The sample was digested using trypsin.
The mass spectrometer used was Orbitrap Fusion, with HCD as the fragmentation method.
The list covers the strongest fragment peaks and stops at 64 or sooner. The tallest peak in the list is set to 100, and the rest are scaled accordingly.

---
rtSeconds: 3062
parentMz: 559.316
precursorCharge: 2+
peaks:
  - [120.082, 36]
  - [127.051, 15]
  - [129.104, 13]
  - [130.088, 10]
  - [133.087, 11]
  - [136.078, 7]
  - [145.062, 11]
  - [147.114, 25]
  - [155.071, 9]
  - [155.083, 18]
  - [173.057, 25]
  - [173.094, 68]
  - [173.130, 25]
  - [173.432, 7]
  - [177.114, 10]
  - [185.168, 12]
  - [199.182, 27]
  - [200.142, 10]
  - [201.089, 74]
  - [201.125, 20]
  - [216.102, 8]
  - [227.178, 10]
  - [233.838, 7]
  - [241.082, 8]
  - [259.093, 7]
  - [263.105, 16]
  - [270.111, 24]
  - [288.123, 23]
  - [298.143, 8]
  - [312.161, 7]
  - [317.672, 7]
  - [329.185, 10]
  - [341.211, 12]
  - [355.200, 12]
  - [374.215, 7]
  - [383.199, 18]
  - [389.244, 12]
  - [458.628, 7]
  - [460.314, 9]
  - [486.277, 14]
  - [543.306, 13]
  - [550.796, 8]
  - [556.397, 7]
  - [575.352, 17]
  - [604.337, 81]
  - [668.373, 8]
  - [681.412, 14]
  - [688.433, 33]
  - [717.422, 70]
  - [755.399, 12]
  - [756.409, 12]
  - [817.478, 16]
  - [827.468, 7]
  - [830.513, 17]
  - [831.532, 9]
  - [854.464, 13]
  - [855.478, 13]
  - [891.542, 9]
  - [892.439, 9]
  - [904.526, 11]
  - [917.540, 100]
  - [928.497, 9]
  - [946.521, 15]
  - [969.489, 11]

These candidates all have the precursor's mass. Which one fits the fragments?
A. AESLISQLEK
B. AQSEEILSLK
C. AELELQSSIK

A - AESLISQLEK. b and y ions that find a matching peak: 8 for A, 2 for B and 3 for C.

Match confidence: firm, 99%
Peak labels: 147.114 (y1), 389.244 (y3), 604.337 (y5), 717.422 (y6), 830.513 (y7), 917.540 (y8), 201.089 (b2), 288.123 (b3), 129.104 (y1-18), 130.088 (y1-17), 270.111 (b3-18), 383.199 (b4-18), 173.094 (a2), 550.796 (prec-17(2+)), 173.130 (SL-28 internal), 199.182 (LI-28 internal), 201.125 (SL internal), 216.102 (SQ internal), 227.178 (LI internal), 329.185 (ISQ internal)